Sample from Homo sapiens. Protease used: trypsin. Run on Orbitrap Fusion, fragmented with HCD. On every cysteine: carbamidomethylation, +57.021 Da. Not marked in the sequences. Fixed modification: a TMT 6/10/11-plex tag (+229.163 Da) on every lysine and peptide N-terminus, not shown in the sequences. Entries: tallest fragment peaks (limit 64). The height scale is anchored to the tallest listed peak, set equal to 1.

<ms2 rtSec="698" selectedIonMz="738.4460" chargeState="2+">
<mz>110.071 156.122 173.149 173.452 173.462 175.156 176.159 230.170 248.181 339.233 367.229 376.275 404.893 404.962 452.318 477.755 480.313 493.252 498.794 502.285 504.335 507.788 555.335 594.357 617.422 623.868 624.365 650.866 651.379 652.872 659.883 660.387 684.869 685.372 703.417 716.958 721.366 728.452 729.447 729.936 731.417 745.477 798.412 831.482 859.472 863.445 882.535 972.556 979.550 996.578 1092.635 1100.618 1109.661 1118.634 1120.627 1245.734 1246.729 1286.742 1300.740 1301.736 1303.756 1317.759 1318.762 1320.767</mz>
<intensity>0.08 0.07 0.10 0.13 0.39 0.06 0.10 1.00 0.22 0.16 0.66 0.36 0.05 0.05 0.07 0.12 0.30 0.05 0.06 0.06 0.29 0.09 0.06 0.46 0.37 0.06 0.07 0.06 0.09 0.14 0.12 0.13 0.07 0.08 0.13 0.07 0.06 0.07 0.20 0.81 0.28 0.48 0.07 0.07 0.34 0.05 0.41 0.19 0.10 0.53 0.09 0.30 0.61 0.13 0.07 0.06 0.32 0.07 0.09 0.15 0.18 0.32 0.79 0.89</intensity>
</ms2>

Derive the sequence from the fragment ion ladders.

In neutral form, the 2+ precursor at m/z 738.4460 has a mass of 1474.877 Da.

y-ion series, C-terminus onward, starting at 19.018 (water plus a proton):
y1 376.275: +357.257 = K(+229.16)
y2 504.335: +128.060 = Q
y3 617.422: +113.087 = L/I
y4 745.477: +128.055 = Q
y5 882.535: +137.058 = H
y6 996.578: +114.043 = N
y7 1109.661: +113.083 = L/I
Taking the last y ion from MH+ leaves 366.22 = H with the terminal +229.16

We read the b series from the N-terminus, starting from a proton (1.007):
b1 367.229: +366.222 = H with the terminal +229.16
b2 480.313: +113.084 = L/I
b3 594.357: +114.044 = N
b4 731.417: +137.060 = H
b5 859.472: +128.055 = Q
b6 972.556: +113.084 = L/I
b7 1100.618: +128.062 = Q
The gap from the last b ion to the whole peptide (MH+, less water) is 357.26, which corresponds to K(+229.16)

The matched peptide reads HLNHQLQK and has a calculated mass of 1474.877 Da. Caveat: nothing in these steps tells L from I.

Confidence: 0.99
Explained peaks: 376.28 (y1), 504.34 (y2), 617.42 (y3), 745.48 (y4), 882.54 (y5), 996.58 (y6), 498.79 (y6(2+)), 1109.66 (y7), 555.34 (y7(2+)), 367.23 (b1), 480.31 (b2), 594.36 (b3), 731.42 (b4), 859.47 (b5), 972.56 (b6), 1100.62 (b7), 728.45 (y4-NH3), 979.55 (y6-NH3), 1092.64 (y7-NH3), 339.23 (a1), 452.32 (a2), 703.42 (a4), 831.48 (a5), 729.45 (precursor-H2O(2+)), 729.94 (precursor-NH3(2+)), 493.25 (int. LNHQ), 110.07 (H immonium), 230.17 (tag ion)